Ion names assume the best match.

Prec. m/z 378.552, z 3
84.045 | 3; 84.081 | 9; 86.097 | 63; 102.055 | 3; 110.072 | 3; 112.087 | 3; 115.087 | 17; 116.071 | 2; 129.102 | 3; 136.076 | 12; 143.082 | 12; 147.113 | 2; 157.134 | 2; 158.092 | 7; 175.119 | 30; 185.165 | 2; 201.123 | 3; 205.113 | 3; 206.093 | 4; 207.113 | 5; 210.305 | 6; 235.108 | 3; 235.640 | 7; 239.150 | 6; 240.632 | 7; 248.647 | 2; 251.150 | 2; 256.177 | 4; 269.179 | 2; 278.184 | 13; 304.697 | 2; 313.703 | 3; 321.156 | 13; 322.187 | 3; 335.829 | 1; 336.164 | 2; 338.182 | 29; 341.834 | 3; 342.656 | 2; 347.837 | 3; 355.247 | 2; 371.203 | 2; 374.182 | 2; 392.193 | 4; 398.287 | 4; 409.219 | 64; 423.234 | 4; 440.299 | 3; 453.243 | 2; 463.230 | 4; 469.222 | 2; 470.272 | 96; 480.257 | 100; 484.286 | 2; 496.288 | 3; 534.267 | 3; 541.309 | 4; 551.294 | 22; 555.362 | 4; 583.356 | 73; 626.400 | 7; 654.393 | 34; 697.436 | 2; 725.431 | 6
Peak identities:
175.12: y1
338.18: y2
409.22: y3
205.11: y3^2
480.26: y4
240.63: y4^2
551.29: y5
256.18: b2
355.25: b3
470.27: b4
235.64: b4^2
583.36: b5
654.39: b6
725.43: b7
158.09: y1-17
321.16: y2-17
392.19: y3-17
463.23: y4-17
534.27: y5-17
239.15: b2-17
453.24: b4-17
555.36: a5
626.40: a6
697.44: a7
115.09: int(AA-28)
143.08: int(AA)
207.11: int(AY-28)
235.11: int(AY)
371.20: int(RVD)
484.29: int(RVDL)
86.10: imm. L/I
112.09: imm. R-17
136.08: imm. Y
Possible peptides:
1. VRVDLAAAYR [0.99]
Modifications: none
Formula: C50H84N16O14
Monoisotopic mass: 1132.6353 Da
Backbone bonds with an ion: 8 of 9
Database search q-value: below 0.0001
Protein: Class II aldolase/adducin family protein (H16_A2764, Q0K828)
Protein positions: 25-34
Protein's organism: Cupriavidus necator
Stretches of unproven order: V1-R2

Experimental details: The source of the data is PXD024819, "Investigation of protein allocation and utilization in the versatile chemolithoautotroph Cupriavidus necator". Sample: Cupriavidus necator H16. Bead-beating lysis in urea/TEAB, DTT reduction, chloroacetamide alkylation, Lys-C and trypsin digestion, SPE cleanup; nanoLC C18 (50 cm) 90 min gradient on Q Exactive HF, data-dependent top-8 acquisition, label-free. Conditions of this sample: strain: H16 (DSM 428); genome: GCA_000009285.2; material: whole cells; setting: chemostat steady state; medium: minimal medium, ammonium limitation (fructose carbon source); dilution rate: 0.25 per hour. The proteins had been digested by trypsin. MS/MS on Q Exactive HF, fragmentation by HCD.